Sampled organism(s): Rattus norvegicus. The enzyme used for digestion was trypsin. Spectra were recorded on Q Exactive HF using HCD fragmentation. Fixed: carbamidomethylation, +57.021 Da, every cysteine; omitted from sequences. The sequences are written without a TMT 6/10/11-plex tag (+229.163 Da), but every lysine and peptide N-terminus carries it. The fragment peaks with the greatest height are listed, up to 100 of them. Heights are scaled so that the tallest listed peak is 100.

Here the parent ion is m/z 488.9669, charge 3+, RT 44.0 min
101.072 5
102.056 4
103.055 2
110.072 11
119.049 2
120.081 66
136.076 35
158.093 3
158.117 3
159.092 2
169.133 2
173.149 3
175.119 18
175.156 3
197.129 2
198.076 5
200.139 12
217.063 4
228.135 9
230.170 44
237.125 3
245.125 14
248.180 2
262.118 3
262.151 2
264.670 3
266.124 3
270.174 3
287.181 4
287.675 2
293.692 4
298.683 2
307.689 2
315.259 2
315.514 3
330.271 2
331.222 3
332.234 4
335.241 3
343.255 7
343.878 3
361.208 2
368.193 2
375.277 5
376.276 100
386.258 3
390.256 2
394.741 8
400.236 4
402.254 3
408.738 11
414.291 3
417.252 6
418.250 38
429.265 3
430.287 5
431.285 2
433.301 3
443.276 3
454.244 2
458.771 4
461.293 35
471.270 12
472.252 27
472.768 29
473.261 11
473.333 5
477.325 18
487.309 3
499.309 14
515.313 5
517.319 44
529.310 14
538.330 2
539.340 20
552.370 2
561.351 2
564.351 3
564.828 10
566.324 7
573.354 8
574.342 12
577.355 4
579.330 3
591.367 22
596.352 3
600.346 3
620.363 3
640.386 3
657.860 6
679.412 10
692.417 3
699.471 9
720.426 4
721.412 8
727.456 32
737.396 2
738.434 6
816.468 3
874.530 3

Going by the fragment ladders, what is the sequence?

For the precursor at m/z 488.9669 in charge state 3+, the neutral mass is 1463.879 Da.

y ions: C-terminus first, starting mass water plus a proton (19.018):
y1 376.276: +357.258 = K(+229.16)
y2 477.325: +101.049 = T
y3 591.367: +114.042 = N
y4 738.434: +147.067 = F
Final y -> MH+: 726.45 = unidentified residues

b series, N-terminal end first, starting from the mass of a proton (1.007):
b1 343.255: +342.248 = L/I with the terminal +229.16
b2 430.287: +87.032 = S
b3 517.319: +87.032 = S
b5 727.456: +210.137 = possibly L/I + P (order not shown)
b6 874.530: +147.074 = F
Difference between MH+ less water and the last b ion: 572.35 = unidentified residues

So far the sequence reads LSS<210.137>FNTK, with masses in place of the unread parts. Leu and Ile weigh the same, so both are written L.

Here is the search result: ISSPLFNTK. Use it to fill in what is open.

Gap 210.137 -> PL (210.137)
Total: 1463.875 Da calculated, 1463.879 Da from the precursor.

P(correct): 99%
Fragment matches: 376.28: y_1, 477.33: y_2, 591.37: y_3, 738.43: y_4, 343.26: b_1, 430.29: b_2, 517.32: b_3, 727.46: b_5, 874.53: b_6, 573.35: y_3-H2O, 574.34: y_3-NH3, 287.18: y_3-H2O^2, 287.68: y_3-NH3^2, 720.43: y_4-H2O, 721.41: y_4-NH3, 361.21: y_4-NH3^2, 499.31: b_3-H2O, 315.26: a_1, 120.08: imm(F), 230.17: whole tag
Probably mixed in: AQHLHQLAADTYK/4 at m/z 489.28, with 429.27: b_2, 539.34: y_2, 566.32: b_3, 640.39: y_3, 679.41: b_4, 816.47: b_5